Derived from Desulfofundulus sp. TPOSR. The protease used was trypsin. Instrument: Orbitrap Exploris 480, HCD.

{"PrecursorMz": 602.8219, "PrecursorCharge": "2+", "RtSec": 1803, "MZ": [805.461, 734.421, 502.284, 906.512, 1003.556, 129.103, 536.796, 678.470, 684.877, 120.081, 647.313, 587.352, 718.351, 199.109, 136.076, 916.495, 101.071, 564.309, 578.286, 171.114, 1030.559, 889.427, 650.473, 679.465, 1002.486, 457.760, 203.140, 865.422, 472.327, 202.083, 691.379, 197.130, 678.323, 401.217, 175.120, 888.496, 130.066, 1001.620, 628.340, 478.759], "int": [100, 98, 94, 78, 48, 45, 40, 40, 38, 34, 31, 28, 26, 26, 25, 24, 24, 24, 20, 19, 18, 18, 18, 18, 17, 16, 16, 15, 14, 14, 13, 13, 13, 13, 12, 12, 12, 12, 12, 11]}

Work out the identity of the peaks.
203.140 -> y2+ | 472.327 -> y4+ | 587.352 -> y5+ | 734.421 -> y6+ | 805.461 -> y7+ | 906.512 -> y8+ | 1003.556 -> y9+ | 502.284 -> y9++ | 202.083 -> b3+ | 889.427 -> b9+ | 888.496 -> y8-H2O+ | 536.796 -> y10-H2O++ | 171.114 -> int PT-CO | 199.109 -> int PT | 120.081 -> imm(F)

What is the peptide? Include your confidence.
GGSPTAFDRILA
ID confidence: 0.99

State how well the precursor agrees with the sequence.
Calculated m/z: 602.8197; error: +3.7 ppm.

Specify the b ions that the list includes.
b3 and b9.

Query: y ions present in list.
y2, y4, y5, y6, y7, y8 and y9.